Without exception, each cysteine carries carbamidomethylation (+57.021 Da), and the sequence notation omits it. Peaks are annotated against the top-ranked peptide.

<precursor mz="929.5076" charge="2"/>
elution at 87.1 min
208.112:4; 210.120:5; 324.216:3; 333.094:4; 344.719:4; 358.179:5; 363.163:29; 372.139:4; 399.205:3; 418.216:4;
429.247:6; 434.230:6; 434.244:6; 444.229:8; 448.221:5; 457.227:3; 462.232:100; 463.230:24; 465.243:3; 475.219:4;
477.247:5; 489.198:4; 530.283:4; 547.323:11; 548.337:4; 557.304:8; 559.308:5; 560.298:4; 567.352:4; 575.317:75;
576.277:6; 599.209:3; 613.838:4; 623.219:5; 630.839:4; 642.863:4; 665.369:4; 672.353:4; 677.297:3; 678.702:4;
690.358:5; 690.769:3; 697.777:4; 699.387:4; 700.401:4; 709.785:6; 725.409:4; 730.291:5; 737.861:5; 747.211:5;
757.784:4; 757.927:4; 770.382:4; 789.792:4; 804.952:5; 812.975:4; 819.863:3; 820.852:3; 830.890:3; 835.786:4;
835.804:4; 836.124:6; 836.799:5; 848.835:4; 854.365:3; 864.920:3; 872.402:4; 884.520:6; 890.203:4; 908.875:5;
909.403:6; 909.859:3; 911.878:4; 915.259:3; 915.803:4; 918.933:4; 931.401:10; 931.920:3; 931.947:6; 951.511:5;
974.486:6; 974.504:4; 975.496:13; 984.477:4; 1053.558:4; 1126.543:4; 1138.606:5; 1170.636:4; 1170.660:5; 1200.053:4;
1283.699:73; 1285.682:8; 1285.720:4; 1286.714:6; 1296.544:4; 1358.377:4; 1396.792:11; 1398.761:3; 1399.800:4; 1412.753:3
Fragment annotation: y3 448.221, y5 576.277, y9 974.486, y12 1283.699, y13 1396.792, b3 363.163, b4 462.232, b5 575.317, b8 884.520, b4-H2O 444.229, b5-H2O 557.304, b10-NH3 1053.558, a5 547.323
Peptide: SFQVIPVLGEVIAGDWK
Est. probability: 50%

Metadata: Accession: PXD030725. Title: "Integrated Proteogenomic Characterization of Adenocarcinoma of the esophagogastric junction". In terms of species, the sample is from Homo sapiens. The sample: material: esophagogastric junction tissue. Proteins were digested with trypsin. Data acquired on autoflex.